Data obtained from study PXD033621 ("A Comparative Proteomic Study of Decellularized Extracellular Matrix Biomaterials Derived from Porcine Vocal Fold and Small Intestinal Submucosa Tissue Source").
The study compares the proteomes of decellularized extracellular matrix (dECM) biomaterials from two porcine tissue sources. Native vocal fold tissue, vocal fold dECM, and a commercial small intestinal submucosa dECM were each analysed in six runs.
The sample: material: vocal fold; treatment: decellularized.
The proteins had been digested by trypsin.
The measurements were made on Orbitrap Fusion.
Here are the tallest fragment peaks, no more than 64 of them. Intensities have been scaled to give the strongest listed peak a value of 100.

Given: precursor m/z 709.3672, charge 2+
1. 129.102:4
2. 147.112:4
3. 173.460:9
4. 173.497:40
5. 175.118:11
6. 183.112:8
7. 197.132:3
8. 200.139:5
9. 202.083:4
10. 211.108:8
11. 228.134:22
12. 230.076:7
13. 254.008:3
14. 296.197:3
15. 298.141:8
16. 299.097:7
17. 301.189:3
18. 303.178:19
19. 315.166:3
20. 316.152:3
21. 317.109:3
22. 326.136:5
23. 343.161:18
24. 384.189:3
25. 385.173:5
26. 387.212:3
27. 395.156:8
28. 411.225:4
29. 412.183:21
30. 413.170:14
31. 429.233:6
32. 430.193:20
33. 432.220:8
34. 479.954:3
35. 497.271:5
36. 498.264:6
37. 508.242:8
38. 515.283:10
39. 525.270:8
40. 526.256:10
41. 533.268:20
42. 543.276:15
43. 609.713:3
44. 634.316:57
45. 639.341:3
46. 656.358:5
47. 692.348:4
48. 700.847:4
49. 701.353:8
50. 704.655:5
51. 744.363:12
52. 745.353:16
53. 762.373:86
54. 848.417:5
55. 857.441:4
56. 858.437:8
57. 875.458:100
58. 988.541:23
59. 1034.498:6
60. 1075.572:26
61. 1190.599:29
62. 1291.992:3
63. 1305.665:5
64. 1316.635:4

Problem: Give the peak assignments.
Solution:
mz,ion
175.12,y1 +R
303.18,y2 +Q
432.22,y3 +E
533.27,y4 +T
634.32,y5 +T
762.37,y6 +Q
875.46,y7 +L
988.54,y8 +L
1075.57,y9 +S
1190.60,y10 +D
228.13,b2 +LN
343.16,b3 +D
430.19,b4 +S
543.28,b5 +L
656.36,b6 +L
744.36,y6-H2O
745.35,y6-NH3
857.44,y7-H2O
858.44,y7-NH3
211.11,b2-NH3
326.14,b3-NH3
412.18,b4-H2O
413.17,b4-NH3
525.27,b5-H2O
200.14,a2
315.17,a3
515.28,a5
700.85,p-NH3^2+
202.08,internal-ND-CO
230.08,internal-ND
298.14,internal-DSL-H2O
299.10,internal-NDS-H2O
316.15,internal-DSL
317.11,internal-NDS
429.23,internal-DSLL

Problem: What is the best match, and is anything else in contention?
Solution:
- LNDSLLQTTEQR (0.99)

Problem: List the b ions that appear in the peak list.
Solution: b2, b3, b4, b5 and b6.

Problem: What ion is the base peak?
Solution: The signal at m/z 875.458 corresponds to y7, namely the last 7 residues (LQTTEQR), charge 1+.

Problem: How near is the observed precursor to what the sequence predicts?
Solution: -0.7 ppm, based on a calculated m/z of 709.3677.